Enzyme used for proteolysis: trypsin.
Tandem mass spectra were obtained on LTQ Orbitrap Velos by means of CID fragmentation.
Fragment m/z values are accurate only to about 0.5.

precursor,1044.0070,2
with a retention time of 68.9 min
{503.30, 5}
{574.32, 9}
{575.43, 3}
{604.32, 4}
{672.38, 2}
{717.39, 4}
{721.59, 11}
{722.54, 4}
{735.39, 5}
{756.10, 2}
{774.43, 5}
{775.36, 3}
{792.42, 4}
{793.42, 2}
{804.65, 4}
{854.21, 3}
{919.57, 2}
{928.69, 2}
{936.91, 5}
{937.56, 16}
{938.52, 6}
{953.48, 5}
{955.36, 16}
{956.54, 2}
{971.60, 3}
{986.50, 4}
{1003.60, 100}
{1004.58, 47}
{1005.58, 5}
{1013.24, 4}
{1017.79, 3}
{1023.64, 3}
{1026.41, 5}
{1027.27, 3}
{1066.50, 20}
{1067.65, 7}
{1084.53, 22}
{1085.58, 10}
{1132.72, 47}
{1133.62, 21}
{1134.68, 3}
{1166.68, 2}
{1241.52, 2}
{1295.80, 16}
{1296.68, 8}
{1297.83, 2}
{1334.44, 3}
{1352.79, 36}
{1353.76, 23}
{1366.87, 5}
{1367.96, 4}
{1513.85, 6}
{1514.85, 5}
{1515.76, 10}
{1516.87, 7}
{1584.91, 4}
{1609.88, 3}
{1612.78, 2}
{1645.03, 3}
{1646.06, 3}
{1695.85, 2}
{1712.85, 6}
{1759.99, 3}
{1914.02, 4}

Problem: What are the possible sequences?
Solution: TIIDEYGYEPNAFAQSLR [firm]

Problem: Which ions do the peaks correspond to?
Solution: y4 at 503.30, y5 at 574.32, y6 at 721.59, y9 at 1003.60, y10 at 1132.72, y12 at 1352.79, y13 at 1515.76, y14 at 1645.03, y15 at 1759.99, b6 at 735.39, b8 at 955.36, b9 at 1084.53, b12 at 1366.87, b13 at 1513.85, b14 at 1584.91, b15 at 1712.85, b6-H2O at 717.39, b8-H2O at 937.56, b9-H2O at 1066.50, b15-NH3 at 1695.85, y11 or b11 at 1295.80, y5 isotope at 575.43, y6 isotope at 722.54, b8-H2O isotope at 938.52, b8 isotope at 956.54, y9 isotope at 1004.58, b9-H2O isotope at 1067.65, b9 isotope at 1085.58, y10 isotope at 1133.62, y12 isotope at 1353.76, b12 isotope at 1367.96, b13 isotope at 1514.85, y13 isotope at 1516.87, y14 isotope at 1646.06

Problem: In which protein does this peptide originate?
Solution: Transcriptional regulator, LacI family (scrR, Q187B3), residues 39 to 56.

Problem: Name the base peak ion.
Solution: The ion observed at m/z 1003.60 is y9. It represents the last 9 residues (PNAFAQSLR), charge 1+.